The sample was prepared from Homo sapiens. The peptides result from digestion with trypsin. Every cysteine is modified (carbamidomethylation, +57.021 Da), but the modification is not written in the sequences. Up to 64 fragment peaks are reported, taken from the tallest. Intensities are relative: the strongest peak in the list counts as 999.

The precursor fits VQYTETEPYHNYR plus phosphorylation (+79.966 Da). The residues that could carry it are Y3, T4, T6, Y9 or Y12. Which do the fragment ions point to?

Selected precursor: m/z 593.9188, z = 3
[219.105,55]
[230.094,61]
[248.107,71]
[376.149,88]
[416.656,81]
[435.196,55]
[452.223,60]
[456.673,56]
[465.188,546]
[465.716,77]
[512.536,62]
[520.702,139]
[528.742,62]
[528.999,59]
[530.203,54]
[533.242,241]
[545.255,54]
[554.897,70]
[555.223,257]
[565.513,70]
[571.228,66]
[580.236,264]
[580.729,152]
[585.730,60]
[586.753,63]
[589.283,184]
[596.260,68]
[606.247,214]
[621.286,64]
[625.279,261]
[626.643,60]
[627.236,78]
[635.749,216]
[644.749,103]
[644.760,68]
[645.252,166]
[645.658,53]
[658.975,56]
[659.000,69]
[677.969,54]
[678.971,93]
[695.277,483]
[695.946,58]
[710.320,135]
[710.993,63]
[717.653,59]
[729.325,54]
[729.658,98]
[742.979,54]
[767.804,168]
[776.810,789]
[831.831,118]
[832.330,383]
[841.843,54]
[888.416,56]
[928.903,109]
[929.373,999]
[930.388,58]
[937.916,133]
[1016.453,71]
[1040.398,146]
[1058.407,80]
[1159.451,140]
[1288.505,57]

The site is Y9: VQYTETEPY[Phospho]HNYR. y5^2+ at 416.656, y6^2+ at 465.188 and y6 at 929.373 can be matched with the modification on Y9, but not with it on T6. Evidence: y3 at 452.223 and y4 at 589.283. Fits Y9. Does not fit Y12. The signal assigned to y6^2+ at 465.188, y8^2+ at 580.236 and y6 at 929.373 is compatible with Y9 and not with T4.

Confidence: confident
Interpreted peaks: 416.656 y5^2+; 435.196 y3-NH3; 452.223 y3; 456.673 y6-NH3^2+; 465.188 y6^2+; 520.702 y7-H2O^2+; 571.228 y8-H2O^2+; 580.236 y8^2+; 589.283 y4; 621.286 b5; 635.749 y9-H2O^2+; 644.749 y9^2+; 695.277 y10^2+; 767.804 y11-H2O^2+; 776.810 y11^2+; 831.831 y12-H2O^2+; 832.330 y5; 929.373 y6; 1040.398 y7-H2O; 1058.407 y7; 1159.451 y8; 1288.505 y9